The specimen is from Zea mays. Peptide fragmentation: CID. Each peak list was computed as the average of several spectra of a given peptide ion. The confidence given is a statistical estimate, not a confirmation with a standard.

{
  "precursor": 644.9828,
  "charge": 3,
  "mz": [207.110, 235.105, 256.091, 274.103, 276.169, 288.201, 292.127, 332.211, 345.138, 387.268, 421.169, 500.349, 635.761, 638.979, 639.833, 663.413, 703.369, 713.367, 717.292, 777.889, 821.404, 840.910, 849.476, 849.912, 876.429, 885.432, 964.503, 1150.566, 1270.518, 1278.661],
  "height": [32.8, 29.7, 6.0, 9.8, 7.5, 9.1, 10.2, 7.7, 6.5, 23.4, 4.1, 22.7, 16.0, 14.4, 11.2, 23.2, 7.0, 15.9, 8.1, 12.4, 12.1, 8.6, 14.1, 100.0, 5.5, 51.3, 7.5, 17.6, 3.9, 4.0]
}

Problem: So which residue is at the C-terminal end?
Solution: Arginine (R).

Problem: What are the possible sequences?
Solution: YAGSEFKGEDGEYIVLR
Match confidence: very strong, 99%
Alternative assignments: -

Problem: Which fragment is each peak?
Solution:
mz,ion
288.20,y2
387.27,y3
500.35,y4
663.41,y5
332.21,y5++
849.48,y7
964.50,y8
1150.57,y10
1278.66,y11
639.83,y11++
713.37,y12++
777.89,y13++
821.40,y14++
849.91,y15++
885.43,y16++
235.11,b2
292.13,b3
1270.52,b12
635.76,b12++
717.29,b13++
840.91,y15-H2O++
876.43,y16-H2O++
207.11,a2
638.98,precursor-H2O+++
256.09,int(GSE-H2O)
274.10,int(GSE)
276.17,int(FK)
345.14,int(AGSE)
421.17,int(GSEF)